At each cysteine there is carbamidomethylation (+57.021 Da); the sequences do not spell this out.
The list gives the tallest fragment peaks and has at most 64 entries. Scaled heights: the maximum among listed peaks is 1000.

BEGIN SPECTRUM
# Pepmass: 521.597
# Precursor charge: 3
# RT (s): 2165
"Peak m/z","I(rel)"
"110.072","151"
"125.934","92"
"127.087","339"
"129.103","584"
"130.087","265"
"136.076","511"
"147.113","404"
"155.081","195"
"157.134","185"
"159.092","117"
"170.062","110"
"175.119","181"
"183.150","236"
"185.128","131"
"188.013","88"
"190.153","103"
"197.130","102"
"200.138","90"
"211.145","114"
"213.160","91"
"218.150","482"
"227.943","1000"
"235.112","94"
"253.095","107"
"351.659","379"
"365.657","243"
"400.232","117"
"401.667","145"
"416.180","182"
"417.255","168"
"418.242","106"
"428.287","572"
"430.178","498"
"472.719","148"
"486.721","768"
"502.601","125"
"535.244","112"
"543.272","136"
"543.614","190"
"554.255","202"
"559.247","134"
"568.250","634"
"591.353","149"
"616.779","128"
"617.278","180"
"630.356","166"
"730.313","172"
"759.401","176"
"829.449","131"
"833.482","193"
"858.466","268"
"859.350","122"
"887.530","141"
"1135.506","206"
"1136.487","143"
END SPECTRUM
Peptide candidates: {"GPDHWHELYPIAK": 0.99}
PTMs: none; Molecular formula: C74H103N19O19; Explained intensity: 62%; Bond coverage: 8 of 12; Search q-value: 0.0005; Observed mass: 1561.769 Da; Cleavage: one end was not made by the enzyme; Residues whose order the peaks leave open: G1-P2, D3-H6
Peak labels:
110.072: imm H
127.087: a2
129.103: y1-H2O
130.087: y1-NH3
136.076: imm Y
147.113: y1
155.081: b2
157.134: IA-CO internal
159.092: imm W
183.150: PI-CO internal
185.128: IA internal
200.138: y2-H2O
211.145: PI internal
218.150: y2
253.095: DH internal
365.657: b6++
428.287: y4
430.178: b7++
486.721: b8++
559.247: b9-H2O++
568.250: b9++
591.353: y5
616.779: b10++
617.278: b10++ isotope
730.313: b6
833.482: y7
859.350: b7
1135.506: b9

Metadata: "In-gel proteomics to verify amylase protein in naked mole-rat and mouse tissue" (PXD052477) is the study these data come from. The study's record names Mus musculus and Heterocephalus glaber. The study asks how naked mole-rat hearts handle glycogen under anoxia and whether amylase protein is present in naked mole-rat and mouse organs. Heart, liver and brain homogenates from both species were separated by SDS-PAGE, and bands in the expected amylase size ranges were excised and analysed by proteomics to verify amylase. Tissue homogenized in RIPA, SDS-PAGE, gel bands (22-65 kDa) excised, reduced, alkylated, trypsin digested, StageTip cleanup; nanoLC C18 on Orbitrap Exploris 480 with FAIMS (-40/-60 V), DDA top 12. The sample: extract: in-gel tryptic digest. The enzyme used for digestion was trypsin. Instrument: Orbitrap Exploris 480, HCD.